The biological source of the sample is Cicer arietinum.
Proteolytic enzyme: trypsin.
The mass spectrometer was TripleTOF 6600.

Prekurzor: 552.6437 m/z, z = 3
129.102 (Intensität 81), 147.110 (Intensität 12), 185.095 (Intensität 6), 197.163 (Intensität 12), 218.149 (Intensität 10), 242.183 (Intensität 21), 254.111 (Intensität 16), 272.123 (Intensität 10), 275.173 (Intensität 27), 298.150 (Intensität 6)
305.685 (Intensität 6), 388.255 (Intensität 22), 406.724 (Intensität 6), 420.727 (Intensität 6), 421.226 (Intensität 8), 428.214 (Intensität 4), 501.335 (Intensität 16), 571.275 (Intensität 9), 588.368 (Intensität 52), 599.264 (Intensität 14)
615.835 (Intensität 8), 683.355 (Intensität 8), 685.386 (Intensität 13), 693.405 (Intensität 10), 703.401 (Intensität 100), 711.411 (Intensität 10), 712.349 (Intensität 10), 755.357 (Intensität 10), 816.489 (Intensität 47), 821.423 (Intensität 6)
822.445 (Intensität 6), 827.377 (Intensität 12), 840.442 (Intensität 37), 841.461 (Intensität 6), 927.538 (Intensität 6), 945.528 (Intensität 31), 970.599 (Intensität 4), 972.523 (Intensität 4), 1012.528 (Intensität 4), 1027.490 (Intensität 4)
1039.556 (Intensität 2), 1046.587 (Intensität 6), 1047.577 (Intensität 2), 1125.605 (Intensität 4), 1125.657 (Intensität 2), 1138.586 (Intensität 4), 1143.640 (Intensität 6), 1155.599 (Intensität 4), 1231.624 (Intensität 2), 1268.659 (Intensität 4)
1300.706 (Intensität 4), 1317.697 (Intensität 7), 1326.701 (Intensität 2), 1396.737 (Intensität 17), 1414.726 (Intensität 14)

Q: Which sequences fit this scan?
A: IKPSSPTELDSLLGAK (very high)

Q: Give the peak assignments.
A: 218.149 y2, 275.173 y3, 388.255 y4, 501.335 y5, 588.368 y6, 703.401 y7, 816.489 y8, 945.528 y9, 1046.587 y10, 1143.640 y11, 615.835 y12^2, 1317.697 y13, 1414.726 y14, 242.183 b2, 305.685 b6^2, 711.411 b7, 840.442 b8, 420.727 b8^2, 1155.599 b11, 1268.659 b12, 129.102 y1-H2O, 685.386 y7-H2O, 1125.605 y11-H2O, 1396.737 y14-H2O, 693.405 b7-H2O, 822.445 b8-H2O, 185.095 PS internal, 272.123 PSS internal